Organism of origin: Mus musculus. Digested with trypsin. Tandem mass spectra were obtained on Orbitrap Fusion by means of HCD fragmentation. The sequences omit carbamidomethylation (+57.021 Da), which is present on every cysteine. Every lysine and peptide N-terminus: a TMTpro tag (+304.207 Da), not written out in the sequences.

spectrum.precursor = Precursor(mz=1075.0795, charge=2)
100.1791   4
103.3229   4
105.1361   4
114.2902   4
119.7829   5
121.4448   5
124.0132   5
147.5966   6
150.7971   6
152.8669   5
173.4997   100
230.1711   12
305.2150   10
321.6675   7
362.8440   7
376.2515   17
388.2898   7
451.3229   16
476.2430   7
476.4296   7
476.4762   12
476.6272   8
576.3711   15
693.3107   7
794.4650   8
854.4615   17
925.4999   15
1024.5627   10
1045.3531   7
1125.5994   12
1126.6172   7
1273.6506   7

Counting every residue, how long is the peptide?
The peptide has 14 residues.

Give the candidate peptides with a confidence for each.
#1 ASLYN[Deamidated]AVTTEDVEK 98%

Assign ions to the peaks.
y1+ at 451.3229; y4+ at 794.4650; b1+ at 376.2515; b3+ at 576.3711; b5+ at 854.4615; b6+ at 925.4999; b7+ at 1024.5627; b8+ at 1125.5994; intact tag at 305.2150

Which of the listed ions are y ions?
y1 and y4.